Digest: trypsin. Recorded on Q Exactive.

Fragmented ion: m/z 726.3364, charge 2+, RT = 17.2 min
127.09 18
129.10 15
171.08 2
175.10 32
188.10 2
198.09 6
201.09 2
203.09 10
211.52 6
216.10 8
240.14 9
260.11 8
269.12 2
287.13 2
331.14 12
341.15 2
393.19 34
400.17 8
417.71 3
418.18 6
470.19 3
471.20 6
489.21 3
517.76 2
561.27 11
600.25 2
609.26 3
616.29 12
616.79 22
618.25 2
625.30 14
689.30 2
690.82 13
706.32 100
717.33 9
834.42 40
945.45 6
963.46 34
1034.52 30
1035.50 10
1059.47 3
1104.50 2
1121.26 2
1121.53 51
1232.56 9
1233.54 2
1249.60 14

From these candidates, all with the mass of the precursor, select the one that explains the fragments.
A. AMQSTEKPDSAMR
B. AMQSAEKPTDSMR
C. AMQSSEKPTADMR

Best fit: B
Series b and y, matched ions: 9 for A, 18 for B and 9 for C.

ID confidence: 99%
Fragment ions: y6 = 706.32; y10 = 1121.53; y7 = 834.42; y8 = 963.46; y3 = 393.19; y11-NH3(2+) = 616.79; y11 = 1249.60; y11(2+) = 625.30; y12(2+) = 690.82; y11-H2O(2+) = 616.29; b3 = 331.14; y10(2+) = 561.27; b2 = 203.09; p-H2O(2+) = 717.33; y11-NH3 = 1232.56; QS internal = 216.10; b4-H2O = 400.17; MQ internal = 260.11; y8-H2O = 945.45; b4 = 418.18; b5-H2O = 471.20; QS-H2O internal = 198.09; y7(2+) = 417.71; b10 = 1059.47; y5 = 609.26; b5 = 489.21; y10-NH3 = 1104.50; b6-H2O = 600.25; y6-NH3 = 689.30; QS-CO internal = 188.10; y9(2+) = 517.76; QSA-H2O internal = 269.12; b6 = 618.25; QSA internal = 287.13; AE internal = 201.09